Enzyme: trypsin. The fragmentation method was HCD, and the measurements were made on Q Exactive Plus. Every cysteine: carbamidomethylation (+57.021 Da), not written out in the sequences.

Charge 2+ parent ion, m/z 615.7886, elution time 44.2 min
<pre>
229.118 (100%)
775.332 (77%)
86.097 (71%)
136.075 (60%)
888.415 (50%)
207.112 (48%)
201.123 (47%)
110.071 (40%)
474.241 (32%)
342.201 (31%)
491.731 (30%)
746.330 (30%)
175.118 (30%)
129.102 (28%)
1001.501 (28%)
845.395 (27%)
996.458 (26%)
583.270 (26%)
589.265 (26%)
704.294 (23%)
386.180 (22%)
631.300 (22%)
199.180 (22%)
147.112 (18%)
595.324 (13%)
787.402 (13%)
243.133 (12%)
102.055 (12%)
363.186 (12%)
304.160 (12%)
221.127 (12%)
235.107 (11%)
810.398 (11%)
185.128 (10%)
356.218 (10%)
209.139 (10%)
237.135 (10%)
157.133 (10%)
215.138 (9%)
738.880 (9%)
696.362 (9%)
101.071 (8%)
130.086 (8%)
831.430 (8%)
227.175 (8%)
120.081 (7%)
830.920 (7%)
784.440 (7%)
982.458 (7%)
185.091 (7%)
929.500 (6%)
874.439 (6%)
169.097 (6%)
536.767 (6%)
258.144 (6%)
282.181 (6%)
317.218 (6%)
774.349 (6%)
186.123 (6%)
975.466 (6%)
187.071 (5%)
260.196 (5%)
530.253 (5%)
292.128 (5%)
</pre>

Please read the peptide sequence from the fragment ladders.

Precursor (2+) at m/z 615.7886: neutral mass 1229.563 Da.

Beginning at water plus a proton (19.018), read the y ions from the C-terminus:
y1 175.118: +156.100 = R
y2 304.160: +129.042 = E
y4 530.253: +226.093 = a gap that fits E + P (order open)
y5 631.300: +101.047 = T
y6 746.330: +115.030 = D
y7 845.395: +99.065 = V
y8 982.458: +137.063 = H
From the last y ion up to MH+: 248.11 = a gap that fits F + T (order open)

The steps fix [gap 248.11]HVDT[gap 226.093]ER, where a mass stands for residues that they leave open.

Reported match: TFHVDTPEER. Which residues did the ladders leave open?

TF weighs 248.116, for the gap of 248.11.
PE weighs 226.095, for the gap of 226.093.
Total: 1229.568 Da calculated, 1229.563 Da from the precursor.

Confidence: 0.99
Fragment matches: 102.055 E immonium; 110.071 H immonium; 120.081 F immonium; 175.118 y1; 221.127 a2; 304.160 y2; 386.180 b3; 491.731 y8^2; 530.253 y4; 631.300 y5; 746.330 y6; 845.395 y7; 982.458 y8